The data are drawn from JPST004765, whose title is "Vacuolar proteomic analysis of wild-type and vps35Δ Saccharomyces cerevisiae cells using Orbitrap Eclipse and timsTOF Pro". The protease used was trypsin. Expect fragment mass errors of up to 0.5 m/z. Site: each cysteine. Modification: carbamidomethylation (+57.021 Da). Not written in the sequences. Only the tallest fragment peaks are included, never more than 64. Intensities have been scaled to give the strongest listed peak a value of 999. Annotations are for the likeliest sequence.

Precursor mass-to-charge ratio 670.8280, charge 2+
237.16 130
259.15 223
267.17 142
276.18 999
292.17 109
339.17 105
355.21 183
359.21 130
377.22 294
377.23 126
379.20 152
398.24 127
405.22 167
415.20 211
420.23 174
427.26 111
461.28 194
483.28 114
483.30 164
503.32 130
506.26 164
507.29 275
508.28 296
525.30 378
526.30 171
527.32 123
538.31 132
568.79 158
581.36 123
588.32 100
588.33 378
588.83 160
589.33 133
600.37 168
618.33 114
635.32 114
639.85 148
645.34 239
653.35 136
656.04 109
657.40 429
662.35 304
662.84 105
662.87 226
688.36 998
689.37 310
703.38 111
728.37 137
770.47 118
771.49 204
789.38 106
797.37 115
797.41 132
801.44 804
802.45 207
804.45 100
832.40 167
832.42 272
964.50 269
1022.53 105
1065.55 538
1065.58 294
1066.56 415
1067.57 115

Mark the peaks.
276.18: b2, 688.36: y5, 801.44: y6, 1065.55: y8, 525.30: y4, 588.33: y9-H2O++, 689.37: y5 iso1, 508.28: y4-NH3, 377.22: b3, 507.29: y4-H2O, 964.50: y7, 259.15: b2-NH3, 802.45: y6 iso1, 526.30: y4 iso1, 379.20: y3-H2O, 653.35: b5, 359.21: b3-H2O, 635.32: b5-H2O

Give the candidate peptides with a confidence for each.
FQTYIYQYSK
Chance of being right: 0.99

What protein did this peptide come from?
Maintenance of telomere capping protein 5 (MTC5, Q03897), residues 1026 to 1035.